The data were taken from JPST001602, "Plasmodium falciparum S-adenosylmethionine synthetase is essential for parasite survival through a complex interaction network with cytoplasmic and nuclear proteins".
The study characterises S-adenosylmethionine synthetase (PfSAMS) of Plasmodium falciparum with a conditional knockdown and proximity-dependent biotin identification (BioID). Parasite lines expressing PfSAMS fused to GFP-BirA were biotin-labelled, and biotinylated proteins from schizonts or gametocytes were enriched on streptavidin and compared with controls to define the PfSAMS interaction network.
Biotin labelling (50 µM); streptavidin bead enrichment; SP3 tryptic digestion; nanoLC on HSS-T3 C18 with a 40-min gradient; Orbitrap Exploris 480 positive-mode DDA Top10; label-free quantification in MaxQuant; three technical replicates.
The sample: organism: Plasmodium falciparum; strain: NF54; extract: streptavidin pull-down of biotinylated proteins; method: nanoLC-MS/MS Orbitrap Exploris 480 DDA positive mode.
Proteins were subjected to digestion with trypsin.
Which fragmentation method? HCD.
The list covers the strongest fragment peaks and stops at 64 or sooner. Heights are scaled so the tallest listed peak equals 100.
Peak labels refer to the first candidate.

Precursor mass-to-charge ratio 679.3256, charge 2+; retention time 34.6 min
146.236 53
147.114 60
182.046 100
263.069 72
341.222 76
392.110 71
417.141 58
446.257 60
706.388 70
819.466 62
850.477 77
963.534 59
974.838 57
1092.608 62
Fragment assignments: 147.11 y(1) +K, 706.39 y(6), 819.47 y(7) +I, 263.07 b(2) +DM[Oxidation], 392.11 b(3) +E
Call: DM[Oxidation]EFIADM[Oxidation]LLK
Assignment confidence: very high
Theoretical neutral mass: 1356.6305 Da
Precursor mass error: +4.5 ppm
Explained intensity: 36%
Backbone bonds with an ion: 5 of 10
Order not shown by the fragments: D1-M2, A6-L10